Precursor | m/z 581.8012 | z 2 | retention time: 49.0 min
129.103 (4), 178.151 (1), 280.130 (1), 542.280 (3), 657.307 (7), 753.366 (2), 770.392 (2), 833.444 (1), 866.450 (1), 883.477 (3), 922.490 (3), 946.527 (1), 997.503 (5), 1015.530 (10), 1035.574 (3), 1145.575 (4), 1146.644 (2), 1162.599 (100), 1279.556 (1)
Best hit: RRNDDIINF
Estimated confidence: toss-up
Close rivals: KFFM[Oxidation]SLLNF - long shot
Another sequence also explains some of the peaks.
Precursor neutral mass: 1161.588 Da
Assigned peaks, taking the likeliest candidate: {"y2": 280.13, "b4": 542.28, "b5": 657.31, "b6": 770.39, "b7": 883.48, "b6-NH3": 753.37, "b7-NH3": 866.45, "p": 1162.60}
Apparently also in the isolation window: KLDEYIAIAK [z=2] - b7 833.44, y8 922.49, b8 946.53, y9 1035.57

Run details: Origin (species): Homo sapiens. The sample: strain: ECN90 beta-cell line; material: pancreatic beta cells; treatment: interferon-alpha; fraction: even HPLC fractions pool. No protease step here; the peptides were measured undigested. Note that the instrument was Q Exactive HF.